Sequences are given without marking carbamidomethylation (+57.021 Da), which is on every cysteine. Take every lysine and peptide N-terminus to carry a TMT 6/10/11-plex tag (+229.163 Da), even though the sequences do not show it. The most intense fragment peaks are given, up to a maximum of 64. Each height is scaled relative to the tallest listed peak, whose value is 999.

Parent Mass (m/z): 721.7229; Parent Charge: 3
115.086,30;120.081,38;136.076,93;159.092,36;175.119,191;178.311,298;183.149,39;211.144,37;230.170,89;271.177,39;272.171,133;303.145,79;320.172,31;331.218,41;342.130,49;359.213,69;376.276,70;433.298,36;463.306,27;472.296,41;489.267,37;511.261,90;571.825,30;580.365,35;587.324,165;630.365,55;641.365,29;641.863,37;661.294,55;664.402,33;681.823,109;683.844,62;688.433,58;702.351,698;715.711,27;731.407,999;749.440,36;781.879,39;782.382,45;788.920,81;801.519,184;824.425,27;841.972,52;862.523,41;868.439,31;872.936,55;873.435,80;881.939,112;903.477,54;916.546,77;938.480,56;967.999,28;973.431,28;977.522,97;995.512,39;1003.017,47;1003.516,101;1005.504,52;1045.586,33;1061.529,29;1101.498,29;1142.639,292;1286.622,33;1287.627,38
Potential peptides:
#1 ELDDYRPEDISLSLLR	0.99
PTMs: only the fixed ones; Calculated monoisotopic mass: 2162.1422 Da; Mass error: +2.2 ppm; Matched intensity: 68%; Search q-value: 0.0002; Precursor neutral mass: 2162.147 Da; Order not fixed by the main ion series: Y5-R6, L12-S13
What each peak is:
175.119 y1 +R
688.433 y6
801.519 y7 +I
916.546 y8 +D
1045.586 y9 +E
1142.639 y10 +P
571.825 y10^2
731.407 y12^2 +YR
788.920 y13^2 +D
359.213 b1 +E
472.296 b2 +L
587.324 b3 +D
702.351 b4 +D
511.261 b6^2 +YR
681.823 b9^2 +PED
781.879 b11^2 +IS
881.939 b13^2 +LS
938.480 b14^2 +L
271.177 y2-NH3
641.365 y11-NH3^2
872.936 b13-H2O^2
331.218 a1
715.711 precursor-H2O^3
320.172 YR internal
342.130 PED internal
136.076 imm(Y)
230.170 whole tag
641.863 y11-NH3^2 13C
782.382 b11^2 13C
873.435 b13-H2O^2 13C

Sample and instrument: The biological source of the sample is Arabidopsis thaliana. The sample: strain: Col-4; material: seedlings; genotype: wild type; medium: half-strength Murashige and Skoog, 1% sucrose, agar; fraction: 5. Cleavage enzyme: trypsin. For these measurements the instrument was Orbitrap Fusion Lumos and fragmentation was done by HCD.